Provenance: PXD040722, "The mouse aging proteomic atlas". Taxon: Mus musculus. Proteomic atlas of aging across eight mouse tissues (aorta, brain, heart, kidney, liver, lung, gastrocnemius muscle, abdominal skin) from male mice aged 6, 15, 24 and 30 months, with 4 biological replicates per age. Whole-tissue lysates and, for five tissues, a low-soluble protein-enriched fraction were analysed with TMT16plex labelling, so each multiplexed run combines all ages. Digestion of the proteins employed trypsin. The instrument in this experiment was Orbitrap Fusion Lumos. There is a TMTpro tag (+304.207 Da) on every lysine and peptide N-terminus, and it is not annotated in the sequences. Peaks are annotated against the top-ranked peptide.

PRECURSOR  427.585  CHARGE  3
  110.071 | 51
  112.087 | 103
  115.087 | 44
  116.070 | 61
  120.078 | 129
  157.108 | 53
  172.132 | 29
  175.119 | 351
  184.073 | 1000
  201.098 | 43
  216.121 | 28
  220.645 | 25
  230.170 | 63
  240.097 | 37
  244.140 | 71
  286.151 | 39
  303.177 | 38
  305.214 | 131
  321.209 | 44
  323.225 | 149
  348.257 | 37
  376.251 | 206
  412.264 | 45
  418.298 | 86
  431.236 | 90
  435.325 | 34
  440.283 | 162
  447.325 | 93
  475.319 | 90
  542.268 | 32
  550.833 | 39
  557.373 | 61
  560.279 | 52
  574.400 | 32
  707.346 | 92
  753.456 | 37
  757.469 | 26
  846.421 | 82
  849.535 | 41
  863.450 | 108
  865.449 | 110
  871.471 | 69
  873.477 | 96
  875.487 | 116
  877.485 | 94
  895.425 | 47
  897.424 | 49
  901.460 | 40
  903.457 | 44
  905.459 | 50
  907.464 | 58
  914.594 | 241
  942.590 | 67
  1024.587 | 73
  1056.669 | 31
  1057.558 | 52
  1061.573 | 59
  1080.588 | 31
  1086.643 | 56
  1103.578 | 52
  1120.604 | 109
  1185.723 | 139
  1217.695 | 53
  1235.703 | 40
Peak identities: y(1) (175.119), y(2) (303.177), y(3) (431.236), y(3)(2+) (216.121), y(4) (560.279), y(5) (707.346), y(6) (863.450), b(1) (418.298), b(2) (574.400), y(1)-18 (157.108), y(2)-17 (286.151), y(4)-18 (542.268), y(6)-17 (846.421), b(2)-17 (557.373), R-17 immonium (112.087), cleaved tag (305.214)
Candidate: LRFEQQR - 0.99
Modifications: only the fixed ones
Calculated mass: 1279.7322 Da
Intensity explained: 24%
Backbone bonds with an ion: 6 of 6
Protein's organism: Mus musculus
Measured neutral mass: 1279.733 Da
Order taken from the database: none